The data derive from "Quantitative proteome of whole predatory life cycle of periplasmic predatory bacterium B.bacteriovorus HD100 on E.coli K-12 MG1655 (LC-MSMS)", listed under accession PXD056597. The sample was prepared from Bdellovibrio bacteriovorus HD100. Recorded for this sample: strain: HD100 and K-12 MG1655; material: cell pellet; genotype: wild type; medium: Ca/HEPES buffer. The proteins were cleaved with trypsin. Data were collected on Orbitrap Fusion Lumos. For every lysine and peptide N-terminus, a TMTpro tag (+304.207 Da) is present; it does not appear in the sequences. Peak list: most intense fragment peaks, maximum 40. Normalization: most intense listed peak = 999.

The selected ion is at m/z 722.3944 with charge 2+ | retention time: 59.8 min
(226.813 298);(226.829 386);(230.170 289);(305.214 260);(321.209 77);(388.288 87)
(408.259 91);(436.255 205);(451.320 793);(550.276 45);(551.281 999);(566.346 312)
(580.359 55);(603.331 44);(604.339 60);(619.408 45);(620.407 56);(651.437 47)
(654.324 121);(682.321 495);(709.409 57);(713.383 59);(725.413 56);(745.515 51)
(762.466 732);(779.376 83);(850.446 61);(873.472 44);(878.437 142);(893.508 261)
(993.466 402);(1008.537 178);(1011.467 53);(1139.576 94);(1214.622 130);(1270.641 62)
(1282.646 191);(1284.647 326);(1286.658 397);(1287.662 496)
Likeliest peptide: MDMPVDK - 0.99
Molecular formula: C50[13C]14H108N10[15N]4O18S2
Theoretical neutral mass: 1442.7759 Da
Error: -1.1 ppm
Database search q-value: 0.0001
Source protein: RNA polymerase sigma factor SigA (rpoD, Q6MR57)
Location: 483-489
Order not shown by the fragments: none
Peak identities: 305.214 = tag ion, 408.259 = a1, 436.255 = b1, 451.320 = y1, 551.281 = b2, 566.346 = y2, 654.324 = a3, 682.321 = b3, 713.383 = parent-H2O²⁺, 762.466 = y4, 779.376 = b4, 850.446 = a5, 878.437 = b5, 893.508 = y5, 993.466 = b6, 1008.537 = y6